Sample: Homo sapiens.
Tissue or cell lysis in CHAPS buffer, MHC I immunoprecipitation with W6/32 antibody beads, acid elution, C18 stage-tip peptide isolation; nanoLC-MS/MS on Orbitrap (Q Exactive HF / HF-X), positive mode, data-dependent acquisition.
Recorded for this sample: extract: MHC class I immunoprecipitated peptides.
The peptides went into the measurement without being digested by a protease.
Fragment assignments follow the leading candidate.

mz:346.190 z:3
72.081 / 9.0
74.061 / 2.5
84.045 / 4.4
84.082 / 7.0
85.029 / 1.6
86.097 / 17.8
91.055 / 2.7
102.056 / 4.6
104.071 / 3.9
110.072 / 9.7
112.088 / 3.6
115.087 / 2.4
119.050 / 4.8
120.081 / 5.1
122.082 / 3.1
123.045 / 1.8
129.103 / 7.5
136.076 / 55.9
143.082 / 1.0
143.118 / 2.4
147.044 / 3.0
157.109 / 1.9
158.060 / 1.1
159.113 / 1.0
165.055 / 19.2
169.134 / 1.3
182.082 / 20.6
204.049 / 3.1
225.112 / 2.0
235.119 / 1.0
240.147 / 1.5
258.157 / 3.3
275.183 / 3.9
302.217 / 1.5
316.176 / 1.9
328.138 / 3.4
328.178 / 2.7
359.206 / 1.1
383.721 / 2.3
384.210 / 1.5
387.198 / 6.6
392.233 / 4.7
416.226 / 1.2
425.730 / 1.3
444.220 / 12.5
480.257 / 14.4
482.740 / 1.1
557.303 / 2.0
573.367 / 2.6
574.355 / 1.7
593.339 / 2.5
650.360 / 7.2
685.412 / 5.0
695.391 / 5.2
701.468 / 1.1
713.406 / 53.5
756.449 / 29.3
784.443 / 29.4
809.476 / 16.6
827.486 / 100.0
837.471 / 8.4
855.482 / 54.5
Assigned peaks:
182.082 y(1) +Y
480.257 y(4) +RAA
593.339 y(5) +I
650.360 y(6) +G
258.157 b(2) +RT
387.198 b(3) +E
444.220 b(4) +G
557.303 b(5) +I
713.406 b(6) +R
784.443 b(7) +A
855.482 b(8) +A
240.147 b(2)-H2O
695.391 b(6)-H2O
383.721 b(7)-H2O++
384.210 b(7)-NH3++
837.471 b(8)-H2O
359.206 a(3)
416.226 a(4)
685.412 a(6)
756.449 a(7)
827.486 a(8)
115.087 internal-AA-CO
143.082 internal-AA
74.061 Imm-T
84.045 Imm-E-H2O
86.097 Imm-L/I
102.056 Imm-E
112.088 Imm-R-NH3
136.076 Imm-Y
Shortlist:
1. RTEGIRAAY (firm)
Modifications: none
Formula: C44H73N15O14
Intensity explained: 77%
Cleavages seen: 7 of 8
Taxon: Homo sapiens
Order not fixed by the main ion series: R1-T2